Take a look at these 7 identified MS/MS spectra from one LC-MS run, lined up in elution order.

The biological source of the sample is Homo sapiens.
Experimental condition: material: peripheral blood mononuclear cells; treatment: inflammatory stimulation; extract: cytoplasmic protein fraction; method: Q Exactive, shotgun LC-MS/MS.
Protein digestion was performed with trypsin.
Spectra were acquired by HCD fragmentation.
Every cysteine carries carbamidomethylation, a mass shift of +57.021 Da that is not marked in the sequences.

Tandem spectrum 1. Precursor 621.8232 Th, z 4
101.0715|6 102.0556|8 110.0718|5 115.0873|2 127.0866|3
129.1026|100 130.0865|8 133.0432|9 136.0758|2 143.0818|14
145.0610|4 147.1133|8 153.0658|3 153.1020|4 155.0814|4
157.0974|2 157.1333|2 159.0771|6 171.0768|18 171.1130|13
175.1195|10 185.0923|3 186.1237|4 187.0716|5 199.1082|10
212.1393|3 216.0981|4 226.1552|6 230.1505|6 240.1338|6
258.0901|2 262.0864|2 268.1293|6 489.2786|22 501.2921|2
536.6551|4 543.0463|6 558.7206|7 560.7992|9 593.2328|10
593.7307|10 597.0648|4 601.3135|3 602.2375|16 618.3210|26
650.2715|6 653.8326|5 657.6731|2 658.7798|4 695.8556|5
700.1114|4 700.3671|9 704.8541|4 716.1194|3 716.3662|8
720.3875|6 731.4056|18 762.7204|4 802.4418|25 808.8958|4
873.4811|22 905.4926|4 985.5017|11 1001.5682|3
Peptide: TPSTKPKQENEGGEKAALESQVR (probable)
Bond coverage: 10 of 22; Observed mass: 2483.264 Da; Residues whose order the peaks leave open: T1-P2, S3-K5, P6-Q8, E9-E14, S20-V22
Fragment matches:
- 175.1195: y(1)
- 489.2786: y(4)
- 618.3210: y(5)
- 731.4056: y(6)
- 802.4418: y(7)
- 873.4811: y(8)
- 1001.5682: y(9)
- 501.2921: y(9)++
- 808.8958: y(15)++
- 985.5017: y(18)++
- 199.1082: b(2)
- 268.1293: b(3)-H2O
- 171.1130: a(2)
- 101.0715: imm. Q
- 102.0556: imm. E

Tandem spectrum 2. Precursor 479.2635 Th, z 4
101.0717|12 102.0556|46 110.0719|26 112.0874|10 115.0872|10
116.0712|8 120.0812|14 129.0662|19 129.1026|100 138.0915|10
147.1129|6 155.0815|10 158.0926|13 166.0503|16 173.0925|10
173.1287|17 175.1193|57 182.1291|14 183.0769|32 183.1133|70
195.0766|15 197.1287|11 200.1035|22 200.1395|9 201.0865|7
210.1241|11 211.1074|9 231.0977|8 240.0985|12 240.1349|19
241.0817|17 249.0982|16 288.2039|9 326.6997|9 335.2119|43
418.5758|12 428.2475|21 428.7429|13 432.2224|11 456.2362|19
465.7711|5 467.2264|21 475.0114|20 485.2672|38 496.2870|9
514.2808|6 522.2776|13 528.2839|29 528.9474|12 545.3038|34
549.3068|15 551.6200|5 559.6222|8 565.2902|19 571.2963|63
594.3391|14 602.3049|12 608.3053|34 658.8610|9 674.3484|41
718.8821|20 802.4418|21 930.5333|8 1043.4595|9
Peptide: QVEQLEKEKKELQER (secure)
Bond coverage: 8 of 14; Observed mass: 1913.025 Da; Residues whose order the peaks leave open: Q1-L5, K7-E8, Q13-E14
Fragment matches:
- 175.1193: y(1)
- 432.2224: y(3)
- 545.3038: y(4)
- 674.3484: y(5)
- 802.4418: y(6)
- 930.5333: y(7)
- 465.7711: y(7)++
- 594.3391: y(9)++
- 658.8610: y(10)++
- 158.0926: y(1)-NH3
- 528.2839: y(4)-NH3
- 210.1241: b(2)-H2O
- 211.1074: b(2)-NH3
- 467.2264: b(4)-H2O
- 101.0717: a(1)
- 200.1395: a(2)
- 475.0114: precursor-NH3++++
- 102.0556: imm. E
- 112.0874: imm. R-NH3

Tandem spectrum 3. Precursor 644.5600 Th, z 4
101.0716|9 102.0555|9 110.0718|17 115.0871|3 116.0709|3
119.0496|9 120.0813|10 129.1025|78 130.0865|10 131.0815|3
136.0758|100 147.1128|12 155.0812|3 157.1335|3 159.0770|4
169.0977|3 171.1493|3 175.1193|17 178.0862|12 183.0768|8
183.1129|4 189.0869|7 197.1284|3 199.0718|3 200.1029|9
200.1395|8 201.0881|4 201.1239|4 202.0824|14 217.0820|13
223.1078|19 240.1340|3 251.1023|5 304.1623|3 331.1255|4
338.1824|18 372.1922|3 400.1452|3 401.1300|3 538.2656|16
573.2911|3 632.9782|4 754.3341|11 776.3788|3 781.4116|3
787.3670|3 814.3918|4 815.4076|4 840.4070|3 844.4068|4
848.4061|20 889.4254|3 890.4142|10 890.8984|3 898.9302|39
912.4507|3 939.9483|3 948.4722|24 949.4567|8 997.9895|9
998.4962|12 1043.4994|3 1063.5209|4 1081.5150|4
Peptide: YSNSEVVTGSGRQEAQKTDAEYR (probable)
Bond coverage: 10 of 22; Observed mass: 2574.211 Da; Residues whose order the peaks leave open: Y1-S2, N3-E5, G9-S10, G11-K17, T18-D19, A20-E21
Fragment matches:
- 175.1193: y(1)
- 338.1824: y(2)
- 538.2656: y(4)
- 754.3341: y(6)
- 776.3788: y(13)++
- 848.4061: y(15)++
- 898.9302: y(16)++
- 948.4722: y(17)++
- 997.9895: y(18)++
- 251.1023: b(2)
- 1063.5209: y(9)-H2O
- 890.4142: y(16)-NH3++
- 939.9483: y(17)-NH3++
- 223.1078: a(2)
- 131.0815: internal TG-CO
- 159.0770: internal TG
- 183.0768: internal EA-H2O
- 183.1129: internal VT-H2O
- 189.0869: internal SE-CO
- 199.0718: internal SE-H2O
- 200.1029: internal AQ
- 201.0881: internal EA
- 201.1239: internal VT
- 202.0824: internal SN
- 217.0820: internal SE
- 331.1255: internal NSE
- 101.0716: imm. Q
- 102.0555: imm. E
- 136.0758: imm. Y
- 998.4962: y(18)++ isotope

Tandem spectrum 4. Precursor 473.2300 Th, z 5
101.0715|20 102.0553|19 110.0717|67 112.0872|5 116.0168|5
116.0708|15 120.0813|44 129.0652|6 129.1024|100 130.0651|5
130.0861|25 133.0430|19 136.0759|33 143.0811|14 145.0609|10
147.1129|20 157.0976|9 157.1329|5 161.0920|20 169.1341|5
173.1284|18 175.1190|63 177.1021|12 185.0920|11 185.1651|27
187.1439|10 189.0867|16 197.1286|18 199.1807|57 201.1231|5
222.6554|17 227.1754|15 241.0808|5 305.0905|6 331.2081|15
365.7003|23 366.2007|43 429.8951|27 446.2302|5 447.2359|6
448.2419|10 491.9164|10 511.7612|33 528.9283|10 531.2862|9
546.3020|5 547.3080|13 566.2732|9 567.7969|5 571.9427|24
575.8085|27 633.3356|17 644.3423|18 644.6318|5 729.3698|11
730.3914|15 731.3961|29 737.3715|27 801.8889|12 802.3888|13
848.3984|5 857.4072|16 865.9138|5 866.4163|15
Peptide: LLTSGCQEGEHKACFAELRR (probable)
Bond coverage: 9 of 19; Observed mass: 2361.114 Da; Residues whose order the peaks leave open: T3-C6, G9-E10, A13-E17, L18-R19
Fragment matches:
- 175.1190: y(1)
- 222.6554: y(3)++
- 511.7612: y(8)++
- 575.8085: y(9)++
- 644.3423: y(10)++
- 429.8951: y(10)+++
- 737.3715: y(12)++
- 491.9164: y(12)+++
- 801.8889: y(13)++
- 865.9138: y(14)++
- 227.1754: b(2)
- 857.4072: y(14)-NH3++
- 199.1807: a(2)
- 305.0905: internal SGC
- 101.0715: imm. Q
- 102.0553: imm. E
- 110.0717: imm. H
- 112.0872: imm. R-NH3
- 120.0813: imm. F
- 133.0430: imm. C(cam)
- 802.3888: y(13)++ isotope

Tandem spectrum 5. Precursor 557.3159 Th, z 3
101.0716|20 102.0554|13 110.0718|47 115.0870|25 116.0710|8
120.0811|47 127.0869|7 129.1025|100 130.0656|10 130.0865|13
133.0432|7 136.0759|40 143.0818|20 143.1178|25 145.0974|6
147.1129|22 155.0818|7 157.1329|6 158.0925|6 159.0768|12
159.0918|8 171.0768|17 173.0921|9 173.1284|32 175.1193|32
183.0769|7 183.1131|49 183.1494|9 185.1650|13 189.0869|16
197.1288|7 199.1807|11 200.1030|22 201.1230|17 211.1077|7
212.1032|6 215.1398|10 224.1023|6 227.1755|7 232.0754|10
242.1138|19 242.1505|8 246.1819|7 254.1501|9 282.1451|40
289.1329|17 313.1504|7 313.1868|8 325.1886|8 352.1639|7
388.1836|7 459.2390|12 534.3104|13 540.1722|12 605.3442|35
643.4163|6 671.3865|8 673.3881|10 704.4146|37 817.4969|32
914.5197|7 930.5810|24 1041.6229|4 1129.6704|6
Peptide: (-17.03)-QVAASTAQLLVACKVK (secure)
Bond coverage: 10 of 15; Observed mass: 1668.926 Da; Residues whose order the peaks leave open: Q1-V2, A4-T6, A7-Q8, C13-K14
Fragment matches:
- 147.1129: y(1)
- 246.1819: y(2)
- 534.3104: y(4)
- 605.3442: y(5)
- 704.4146: y(6)
- 817.4969: y(7)
- 930.5810: y(8)
- 1129.6704: y(10)
- 211.1077: b(2)
- 282.1451: b(3)
- 129.1025: y(1)-H2O
- 130.0865: y(1)-NH3
- 1041.6229: y(9)-NH3
- 183.1131: a(2)
- 254.1501: a(3)
- 242.1505: internal VAA
- 313.1868: internal AQL
- 388.1836: internal STAQ
- 459.2390: internal VACK
- 101.0716: imm. Q
- 133.0432: imm. C(cam)

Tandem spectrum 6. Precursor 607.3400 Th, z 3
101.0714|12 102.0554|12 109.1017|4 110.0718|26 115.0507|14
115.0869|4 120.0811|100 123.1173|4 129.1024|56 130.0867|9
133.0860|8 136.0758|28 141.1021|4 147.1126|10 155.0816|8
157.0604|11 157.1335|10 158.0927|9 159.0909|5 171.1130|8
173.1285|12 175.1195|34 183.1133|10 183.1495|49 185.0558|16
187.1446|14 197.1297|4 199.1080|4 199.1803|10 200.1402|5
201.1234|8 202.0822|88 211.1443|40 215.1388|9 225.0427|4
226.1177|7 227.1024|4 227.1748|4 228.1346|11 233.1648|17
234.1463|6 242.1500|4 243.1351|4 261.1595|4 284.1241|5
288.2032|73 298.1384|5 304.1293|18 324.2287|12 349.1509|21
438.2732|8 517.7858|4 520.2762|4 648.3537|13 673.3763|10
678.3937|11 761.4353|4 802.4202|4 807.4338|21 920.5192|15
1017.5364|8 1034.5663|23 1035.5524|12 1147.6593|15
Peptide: SNFLPLLNIEFKDLR at M+1 (probable)
Bond coverage: 8 of 14; Observed mass: 1818.998 Da (M+1 peak); Residues whose order the peaks leave open: S1-N2, L4-L7, F11-D13
Fragment matches:
- 175.1195: y(1)
- 288.2032: y(2)
- 678.3937: y(5)
- 807.4338: y(6)
- 920.5192: y(7)
- 1034.5663: y(8)
- 517.7858: y(8)++
- 202.0822: b(2)
- 349.1509: b(3)
- 158.0927: y(1)-NH3
- 1017.5364: y(8)-NH3
- 185.0558: b(2)-NH3
- 183.1495: internal LP-CO
- 199.1803: internal LL-CO
- 200.1402: internal LN-CO
- 211.1443: internal LP
- 215.1388: internal IE-CO
- 227.1748: internal LL
- 228.1346: internal LN
- 233.1648: internal FL-CO
- 243.1351: internal IE
- 261.1595: internal FL
- 324.2287: internal LPL
- 438.2732: internal PLLN
- 102.0554: imm. E
- 120.0811: imm. F

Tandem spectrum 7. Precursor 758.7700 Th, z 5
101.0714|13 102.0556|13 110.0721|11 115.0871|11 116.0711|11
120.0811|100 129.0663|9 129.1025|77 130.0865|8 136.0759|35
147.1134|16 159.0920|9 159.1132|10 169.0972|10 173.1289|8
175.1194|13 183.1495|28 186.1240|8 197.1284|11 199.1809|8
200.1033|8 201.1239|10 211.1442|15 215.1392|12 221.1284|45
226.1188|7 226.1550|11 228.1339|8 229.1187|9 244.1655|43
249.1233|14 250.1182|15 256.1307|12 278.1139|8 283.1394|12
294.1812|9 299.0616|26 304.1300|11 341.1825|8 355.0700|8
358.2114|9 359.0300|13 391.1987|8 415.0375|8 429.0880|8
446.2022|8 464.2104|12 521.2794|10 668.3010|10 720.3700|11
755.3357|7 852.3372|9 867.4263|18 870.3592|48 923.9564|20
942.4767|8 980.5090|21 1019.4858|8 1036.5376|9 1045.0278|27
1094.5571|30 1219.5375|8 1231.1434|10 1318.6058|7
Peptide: DGKYGFSDPLTFSSVVELINHYRNESLAQYNPK at M+1 (probable)
Bond coverage: 15 of 32; Observed mass: 3788.814 Da (M+1 peak); Residues whose order the peaks leave open: D1-Y4, G5-F6, P9-F12, S13-V15, N20-L27, A28-Q29
Fragment matches:
- 147.1134: y(1)
- 244.1655: y(2)
- 358.2114: y(3)
- 521.2794: y(4)
- 720.3700: y(6)
- 867.4263: y(14)++
- 923.9564: y(15)++
- 980.5090: y(16)++
- 1045.0278: y(17)++
- 1094.5571: y(18)++
- 1231.1434: y(21)++
- 464.2104: b(4)
- 668.3010: b(6)
- 755.3357: b(7)
- 870.3592: b(8)
- 129.1025: y(1)-H2O
- 130.0865: y(1)-NH3
- 226.1550: y(2)-H2O
- 341.1825: y(3)-NH3
- 283.1394: b(3)-H2O
- 446.2022: b(4)-H2O
- 852.3372: b(8)-H2O
- 173.1289: internal SL-CO
- 183.1495: internal PL-CO
- 186.1240: internal GK
- 197.1284: internal LT-H2O
- 200.1033: internal AQ
- 201.1239: internal SL
- 211.1442: internal PL
- 215.1392: internal LT
- 221.1284: internal TF-CO
- 228.1339: internal IN
- 229.1187: internal VE
- 249.1233: internal TF
- 250.1182: internal YN-CO
- 278.1139: internal YN
- 101.0714: imm. Q
- 102.0556: imm. E
- 110.0721: imm. H
- 120.0811: imm. F
- 136.0759: imm. Y